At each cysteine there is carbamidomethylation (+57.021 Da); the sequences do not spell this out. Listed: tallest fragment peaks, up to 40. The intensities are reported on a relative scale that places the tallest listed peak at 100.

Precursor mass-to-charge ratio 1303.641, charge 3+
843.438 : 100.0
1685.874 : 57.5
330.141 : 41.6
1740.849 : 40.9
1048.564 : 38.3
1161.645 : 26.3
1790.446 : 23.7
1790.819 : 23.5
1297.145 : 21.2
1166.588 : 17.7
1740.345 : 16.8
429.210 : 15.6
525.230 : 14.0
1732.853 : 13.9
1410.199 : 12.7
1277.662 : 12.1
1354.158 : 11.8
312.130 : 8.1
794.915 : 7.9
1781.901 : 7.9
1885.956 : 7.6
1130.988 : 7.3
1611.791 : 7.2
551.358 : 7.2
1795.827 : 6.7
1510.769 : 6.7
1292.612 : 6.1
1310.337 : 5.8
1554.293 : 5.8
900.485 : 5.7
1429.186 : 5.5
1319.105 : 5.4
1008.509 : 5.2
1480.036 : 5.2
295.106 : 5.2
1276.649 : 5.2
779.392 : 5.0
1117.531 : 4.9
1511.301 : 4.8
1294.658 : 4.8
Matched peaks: {"1048.564": "y9", "1161.645": "y10 +I", "794.915": "y14^2+", "1685.874": "y15 +P", "843.438": "y15^2+", "1166.588": "y21^2+", "1354.158": "y24^2+ +LFD", "1510.769": "y27^2+ +SIL", "1554.293": "y28^2+ +S", "1740.849": "y32^2+", "330.141": "b3 +NSQ", "429.210": "b4 +V", "312.130": "b3-H2O", "525.230": "internal PPSQD"}
Peptide: NSQVGSDNSSILLFDSTQ(+0.98)ESLPPSQDIPAIFREGMK (low, 60%); NSQVGSDNSSILLFDSTQESLPPSQDIPAIFREGMK isolated at M+1 (very low, 25%)
Taxon: Homo sapiens

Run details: Organism of origin: Homo sapiens. Recorded for this sample: strain: U2OS; treatment: hydroxyurea; time: 24 h; extract: His10-SUMO-2 conjugate purification (denaturing). Protein cleavage by trypsin. Fragmentation technique: HCD.